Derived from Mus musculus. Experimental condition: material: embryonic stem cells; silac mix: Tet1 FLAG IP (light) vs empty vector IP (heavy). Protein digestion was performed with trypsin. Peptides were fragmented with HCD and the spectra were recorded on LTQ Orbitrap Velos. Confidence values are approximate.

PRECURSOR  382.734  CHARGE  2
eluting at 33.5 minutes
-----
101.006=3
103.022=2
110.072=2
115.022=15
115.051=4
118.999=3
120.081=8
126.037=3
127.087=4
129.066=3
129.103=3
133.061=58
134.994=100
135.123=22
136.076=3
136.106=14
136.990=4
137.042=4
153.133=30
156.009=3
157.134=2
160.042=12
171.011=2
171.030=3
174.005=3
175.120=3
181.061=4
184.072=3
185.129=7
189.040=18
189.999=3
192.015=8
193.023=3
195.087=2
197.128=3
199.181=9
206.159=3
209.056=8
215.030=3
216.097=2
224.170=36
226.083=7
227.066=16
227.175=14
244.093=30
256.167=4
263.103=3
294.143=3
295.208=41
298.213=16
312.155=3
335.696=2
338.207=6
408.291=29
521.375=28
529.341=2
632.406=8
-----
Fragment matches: 295.208 -> y3, 224.170 -> y2, 153.133 -> y1, 244.093 -> b2, 408.291 -> y4, 521.375 -> y5, 135.123 -> y1-H2O, 298.213 -> int LLA, 227.066 -> b2-NH3, 136.106 -> y1-NH3, 632.406 -> y6-NH3, 226.083 -> b2-H2O, 256.167 -> int LAA, 206.159 -> y2-H2O, 216.097 -> a2
Suggested sequence: DQLLAAK(+6), 99%
Mods: a heavy SILAC label on K7; Chemical formula: C27[13C]6H59N9O11; Calculated monoisotopic mass: 763.4535 Da; Matched intensity: 45%; Bond coverage: 5 of 6; Protein match: Spectrin alpha chain, non-erythrocytic 1 (Sptan1, P16546); Taxon: Mus musculus; Residues whose order the peaks leave open: D1-Q2